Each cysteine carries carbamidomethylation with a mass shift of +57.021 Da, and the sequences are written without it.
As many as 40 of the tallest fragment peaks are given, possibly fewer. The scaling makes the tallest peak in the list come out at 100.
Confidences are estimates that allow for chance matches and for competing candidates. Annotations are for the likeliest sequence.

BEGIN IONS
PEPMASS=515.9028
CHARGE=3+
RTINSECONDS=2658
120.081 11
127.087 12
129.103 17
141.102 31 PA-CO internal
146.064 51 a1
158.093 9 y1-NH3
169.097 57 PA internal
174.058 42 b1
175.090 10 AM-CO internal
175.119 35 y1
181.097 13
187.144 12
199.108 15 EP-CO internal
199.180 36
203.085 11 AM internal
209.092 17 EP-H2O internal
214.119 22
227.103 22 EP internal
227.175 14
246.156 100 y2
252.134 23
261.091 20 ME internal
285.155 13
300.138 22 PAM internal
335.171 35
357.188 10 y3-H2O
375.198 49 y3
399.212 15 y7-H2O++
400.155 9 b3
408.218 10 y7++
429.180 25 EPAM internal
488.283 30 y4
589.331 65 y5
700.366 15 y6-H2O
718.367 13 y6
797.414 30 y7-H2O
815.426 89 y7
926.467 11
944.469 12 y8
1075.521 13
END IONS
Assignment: (+42.01)-MEPAMEPETLEAR - high
Chemical formula: C64H104N16O24S2
Error: +1.0 ppm
Protein match: ADP-ribosylation factor-binding protein GGA1 (GGA1, Q9UJY5)
Protein positions: 1-13
Protein's organism: Homo sapiens
Measured neutral mass: 1544.687 Da
Order not shown by the fragments: E2-P3, A4-M5

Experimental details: Derived from Homo sapiens. Digestion of the proteins employed trypsin. Fragmentation was done with HCD.